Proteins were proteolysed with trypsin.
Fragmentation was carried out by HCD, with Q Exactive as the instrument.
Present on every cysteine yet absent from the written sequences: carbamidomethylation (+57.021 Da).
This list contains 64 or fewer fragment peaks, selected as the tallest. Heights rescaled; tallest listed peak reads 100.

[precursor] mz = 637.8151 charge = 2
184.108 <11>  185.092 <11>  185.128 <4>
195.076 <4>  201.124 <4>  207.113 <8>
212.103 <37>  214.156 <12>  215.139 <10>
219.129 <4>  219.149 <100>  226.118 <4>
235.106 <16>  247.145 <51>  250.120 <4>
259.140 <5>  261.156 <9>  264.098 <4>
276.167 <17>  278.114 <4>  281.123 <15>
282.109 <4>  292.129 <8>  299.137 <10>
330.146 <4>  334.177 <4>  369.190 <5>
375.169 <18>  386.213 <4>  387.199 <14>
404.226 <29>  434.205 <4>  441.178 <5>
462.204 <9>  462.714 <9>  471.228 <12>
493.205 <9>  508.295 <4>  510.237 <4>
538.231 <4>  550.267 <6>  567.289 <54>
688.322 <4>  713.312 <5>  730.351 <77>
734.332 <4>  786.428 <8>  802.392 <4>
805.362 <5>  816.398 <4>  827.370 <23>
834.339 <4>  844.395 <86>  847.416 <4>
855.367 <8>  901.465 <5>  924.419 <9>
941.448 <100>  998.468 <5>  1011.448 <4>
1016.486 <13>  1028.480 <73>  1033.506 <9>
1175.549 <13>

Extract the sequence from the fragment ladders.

A neutral mass of 1273.616 Da follows from the precursor at m/z 637.8151 with charge 2+.

For the y series, read from the C-terminus and start from water plus a proton (19.018):
y2 276.167: +257.149 = a gap consistent with E + K, or R + T
y3 404.226: +128.059 = Q
y4 567.289: +163.063 = Y
y5 730.351: +163.062 = Y
y6 844.395: +114.044 = N
y7 941.448: +97.053 = P
y8 1028.480: +87.032 = S
y9 1175.549: +147.069 = F
From the last y ion to the whole peptide (MH+): 99.07 = V

b series, read from the N-terminus, beginning at a proton (1.007):
b2 247.145: +246.138 = a gap consistent with F + V
b3 334.177: +87.032 = S

These steps get as far as VFSPNYYQ{257.149}, leaving the gaps open.

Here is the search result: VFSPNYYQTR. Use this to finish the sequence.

The gap of 257.149 is TR, calculated 257.149.
The whole peptide comes to 1273.609 Da, against 1273.616 measured.

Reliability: 99%
Fragment annotation:
* 184.108 = internal PN-CO
* 185.092 = internal SP
* 207.113 = internal FS-CO
* 212.103 = internal PN
* 219.149 = a2
* 235.106 = internal FS
* 247.145 = b2
* 250.120 = internal NY-CO
* 259.140 = y2-NH3
* 276.167 = y2
* 278.114 = internal NY
* 281.123 = internal SPN-H2O
* 292.129 = internal YQ
* 299.137 = internal SPN
* 334.177 = b3
* 375.169 = internal PNY
* 386.213 = y3-H2O
* 387.199 = y3-NH3
* 404.226 = y3
* 441.178 = internal NYY
* 462.714 = y7-NH3^2+
* 471.228 = y7^2+
* 538.231 = internal PNYY
* 550.267 = y4-NH3
* 567.289 = y4
* 730.351 = y5
* 827.370 = y6-NH3
* 844.395 = y6
* 924.419 = y7-NH3
* 941.448 = y7
* 1011.448 = y8-NH3
* 1028.480 = y8
* 1175.549 = y9